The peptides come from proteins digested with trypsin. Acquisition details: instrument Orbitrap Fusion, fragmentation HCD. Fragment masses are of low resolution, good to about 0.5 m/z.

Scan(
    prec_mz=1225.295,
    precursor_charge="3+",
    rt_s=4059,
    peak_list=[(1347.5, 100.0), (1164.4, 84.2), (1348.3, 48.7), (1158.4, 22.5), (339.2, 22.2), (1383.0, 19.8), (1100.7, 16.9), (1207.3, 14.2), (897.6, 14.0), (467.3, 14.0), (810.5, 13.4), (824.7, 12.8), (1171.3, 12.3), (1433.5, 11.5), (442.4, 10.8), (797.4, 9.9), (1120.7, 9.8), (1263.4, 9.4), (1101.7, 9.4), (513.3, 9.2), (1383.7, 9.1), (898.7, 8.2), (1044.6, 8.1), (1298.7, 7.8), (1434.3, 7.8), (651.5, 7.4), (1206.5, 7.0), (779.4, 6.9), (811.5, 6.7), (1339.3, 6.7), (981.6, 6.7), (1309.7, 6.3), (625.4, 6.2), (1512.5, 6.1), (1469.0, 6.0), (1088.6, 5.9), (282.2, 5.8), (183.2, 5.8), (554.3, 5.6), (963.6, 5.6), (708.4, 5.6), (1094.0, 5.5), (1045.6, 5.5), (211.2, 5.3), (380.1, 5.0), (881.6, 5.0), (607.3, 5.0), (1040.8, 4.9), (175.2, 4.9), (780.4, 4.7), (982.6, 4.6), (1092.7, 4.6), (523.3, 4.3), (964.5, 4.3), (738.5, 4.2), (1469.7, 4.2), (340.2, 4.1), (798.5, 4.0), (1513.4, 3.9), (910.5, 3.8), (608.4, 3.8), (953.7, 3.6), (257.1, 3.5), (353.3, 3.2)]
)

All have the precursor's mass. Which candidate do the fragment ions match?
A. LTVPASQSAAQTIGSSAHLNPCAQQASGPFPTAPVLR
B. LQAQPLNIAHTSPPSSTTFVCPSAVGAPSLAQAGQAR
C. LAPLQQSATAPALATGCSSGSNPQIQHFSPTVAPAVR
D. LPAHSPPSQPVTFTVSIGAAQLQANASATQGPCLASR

C

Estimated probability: 0.99
Annotated peaks:
1347.5,y27(2+)
1164.4,y35(3+)
1383.0,y28(2+)
897.6,y9
810.5,y8
824.7,y15(2+)
1171.3,y23(2+)
1433.5,y29(2+)
442.4,y4
1120.7,y22(2+)
1263.4,y25(2+)
513.3,y5
898.7,y9+i
1044.6,y10
1298.7,y26(2+)
651.5,b6
811.5,y8+i
981.6,b10
1309.7,y12
1512.5,y31(2+)
1469.0,y30(2+)
282.2,b3
963.6,b10-H2O
1045.6,y10+i
881.6,y16(2+)
1040.8,y20(2+)
175.2,y1
982.6,b10+i
523.3,b5
738.5,b7
910.5,b9